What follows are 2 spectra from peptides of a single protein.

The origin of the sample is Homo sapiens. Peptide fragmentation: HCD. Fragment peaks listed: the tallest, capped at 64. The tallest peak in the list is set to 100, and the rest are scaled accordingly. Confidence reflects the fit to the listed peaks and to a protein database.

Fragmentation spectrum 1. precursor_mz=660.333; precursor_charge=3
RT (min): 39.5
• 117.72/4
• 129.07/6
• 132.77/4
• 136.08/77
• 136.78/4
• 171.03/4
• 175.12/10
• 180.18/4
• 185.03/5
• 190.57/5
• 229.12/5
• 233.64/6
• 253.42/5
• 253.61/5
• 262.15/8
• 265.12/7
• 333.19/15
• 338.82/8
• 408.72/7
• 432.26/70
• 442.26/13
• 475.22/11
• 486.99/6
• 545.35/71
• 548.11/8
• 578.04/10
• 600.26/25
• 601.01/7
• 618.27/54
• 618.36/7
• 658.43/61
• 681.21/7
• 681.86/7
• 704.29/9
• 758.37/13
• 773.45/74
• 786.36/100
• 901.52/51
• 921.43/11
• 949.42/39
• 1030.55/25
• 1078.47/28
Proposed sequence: REGMGSPAYEQDLIVASR
Probability: 99%
Annotation:
• 117.72/4 (none)
• 129.07/6 (none)
• 132.77/4 (none)
• 136.08/77 (imm Y)
• 136.78/4 (none)
• 171.03/4 (none)
• 175.12/10 (y1)
• 180.18/4 (none)
• 185.03/5 (none)
• 190.57/5 (none)
• 229.12/5 (internal DL)
• 233.64/6 (none)
• 253.42/5 (none)
• 253.61/5 (none)
• 262.15/8 (y2)
• 265.12/7 (none)
• 333.19/15 (y3)
• 338.82/8 (none)
• 408.72/7 (none)
• 432.26/70 (y4)
• 442.26/13 (y8-H2O++)
• 475.22/11 (b9++)
• 486.99/6 (none)
• 545.35/71 (y5)
• 548.11/8 (none)
• 578.04/10 (none)
• 600.26/25 (b6-H2O)
• 601.01/7 (none)
• 618.27/54 (b6)
• 618.36/7 (none)
• 658.43/61 (y6)
• 681.21/7 (none)
• 681.86/7 (none)
• 704.29/9 (internal PAYEQD)
• 758.37/13 (a8)
• 773.45/74 (y7)
• 786.36/100 (b8)
• 901.52/51 (y8)
• 921.43/11 (a9)
• 949.42/39 (b9)
• 1030.55/25 (y9)
• 1078.47/28 (b10)

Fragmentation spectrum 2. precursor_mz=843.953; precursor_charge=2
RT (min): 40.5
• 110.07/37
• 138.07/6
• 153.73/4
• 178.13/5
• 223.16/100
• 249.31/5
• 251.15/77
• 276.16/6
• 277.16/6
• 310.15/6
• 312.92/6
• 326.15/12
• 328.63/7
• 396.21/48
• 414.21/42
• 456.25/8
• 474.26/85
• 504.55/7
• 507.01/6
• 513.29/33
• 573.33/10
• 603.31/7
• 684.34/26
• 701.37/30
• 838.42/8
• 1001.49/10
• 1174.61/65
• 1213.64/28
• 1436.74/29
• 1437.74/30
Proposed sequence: HIYVPNNYLVPTEK
Probability: 99%
Annotation:
• 110.07/37 (imm H)
• 138.07/6 (none)
• 153.73/4 (none)
• 178.13/5 (none)
• 223.16/100 (a2)
• 249.31/5 (none)
• 251.15/77 (b2)
• 276.16/6 (y2)
• 277.16/6 (internal IY)
• 310.15/6 (none)
• 312.92/6 (none)
• 326.15/12 (internal PNN)
• 328.63/7 (none)
• 396.21/48 (b3-H2O)
• 414.21/42 (b3)
• 456.25/8 (y4-H2O)
• 474.26/85 (y4)
• 504.55/7 (none)
• 507.01/6 (none)
• 513.29/33 (b4)
• 573.33/10 (y5)
• 603.31/7 (none)
• 684.34/26 (none)
• 701.37/30 (internal PNNYLV)
• 838.42/8 (b7)
• 1001.49/10 (b8)
• 1174.61/65 (y10)
• 1213.64/28 (b10)
• 1436.74/29 (y12)
• 1437.74/30 (y12 isotope)

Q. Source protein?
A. Centriolar and ciliogenesis-associated protein HYLS1 (HYLS1, Q96M11).

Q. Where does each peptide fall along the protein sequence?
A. REGMGSPAYEQDLIVASR (174-191), HIYVPNNYLVPTEK (257-270).

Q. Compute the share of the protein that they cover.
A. 11% of the sequence (32 out of 299 residues).